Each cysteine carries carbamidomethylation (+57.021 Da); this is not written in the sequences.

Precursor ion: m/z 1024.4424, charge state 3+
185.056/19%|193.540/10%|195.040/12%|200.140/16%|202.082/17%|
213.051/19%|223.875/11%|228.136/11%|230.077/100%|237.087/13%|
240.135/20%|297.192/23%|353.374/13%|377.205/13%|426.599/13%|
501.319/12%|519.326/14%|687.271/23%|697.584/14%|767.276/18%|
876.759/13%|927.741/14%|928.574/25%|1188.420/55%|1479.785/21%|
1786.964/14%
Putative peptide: DNIDADEEKKSVEPAKNPCEDHQCGW, 60%
Assigned peaks: 200.140 int AK; 202.082 a2; 213.051 b2-NH3; 228.136 int NI; 230.077 b2; 297.192 int PAK; 687.271 y5; 767.276 int PCEDHQ; 1188.420 y9

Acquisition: Source organism: Caenorhabditis elegans. Sample conditions: strain: syp-4::ha(ie29); gfp::cosa-1(meIs8); genotype: HA-tagged SYP-4, GFP-tagged COSA-1; material: meiotic nuclei from germline; time: young adult (48 hours after L1); medium: peptone-enriched nematode growth medium with E. coli OP50; treatment: bait: anti-HA antibody (SYP-4::HA); extract: anti-HA immunoprecipitation, in-gel digestion. Protein cleavage by chymotrypsin.